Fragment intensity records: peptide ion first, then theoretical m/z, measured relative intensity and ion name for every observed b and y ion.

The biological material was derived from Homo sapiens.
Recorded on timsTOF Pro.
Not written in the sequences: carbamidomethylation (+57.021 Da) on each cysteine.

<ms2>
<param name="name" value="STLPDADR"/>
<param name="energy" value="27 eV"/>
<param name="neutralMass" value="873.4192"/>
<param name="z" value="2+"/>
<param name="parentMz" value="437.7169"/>
<mass>686.347 573.263 476.210 361.183 290.146</mass>
<intensity>14 100 23 4 9</intensity>
<assignment>"y6" "y5" "y4" "y3" "y2"</assignment>
</ms2>

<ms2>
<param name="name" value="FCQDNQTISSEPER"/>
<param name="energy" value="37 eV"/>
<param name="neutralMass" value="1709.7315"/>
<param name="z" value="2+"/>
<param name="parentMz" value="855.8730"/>
<mass>1403.640 1275.581 1160.554 1046.511 1007.425 918.453 817.405 704.321 617.289 401.214 308.106 304.162</mass>
<intensity>56 21 54 63 27 54 38 25 34 100 36 13</intensity>
<assignment>"y12" "y11" "y10" "y9" "b8" "y8" "y7" "y6" "y5" "y3" "b2" "y2"</assignment>
</ms2>

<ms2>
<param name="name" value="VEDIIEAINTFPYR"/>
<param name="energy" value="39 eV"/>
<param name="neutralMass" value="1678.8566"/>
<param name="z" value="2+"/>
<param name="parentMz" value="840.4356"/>
<mass>1451.753 1223.642 1110.558 1098.568 997.520 981.515 910.478 797.394 770.393 699.356 683.351 582.303 570.313 457.229 435.235 344.145 229.118</mass>
<intensity>19 76 45 19 52 57 39 100 50 59 27 18 18 87 30 40 41</intensity>
<assignment>"y12" "y10" "y9" "b10" "b9" "y8" "y7" "y6" "b7" "b6" "y5" "y4" "b5" "b4" "y3" "b3" "b2"</assignment>
</ms2>

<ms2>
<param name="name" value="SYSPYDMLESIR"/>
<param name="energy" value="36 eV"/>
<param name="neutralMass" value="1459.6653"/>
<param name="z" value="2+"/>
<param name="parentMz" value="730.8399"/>
<mass>1373.641 1210.577 1173.477 1123.545 1026.492 957.402 863.429 844.318 748.402 713.278 617.362 598.251 504.278 435.187 375.235 338.135 288.203 251.103</mass>
<intensity>3 38 5 71 71 3 100 4 58 5 44 8 33 4 15 10 5 14</intensity>
<assignment>"y11" "y10" "b10" "y9" "y8" "b8" "y7" "b7" "y6" "b6" "y5" "b5" "y4" "b4" "y3" "b3" "y2" "b2"</assignment>
</ms2>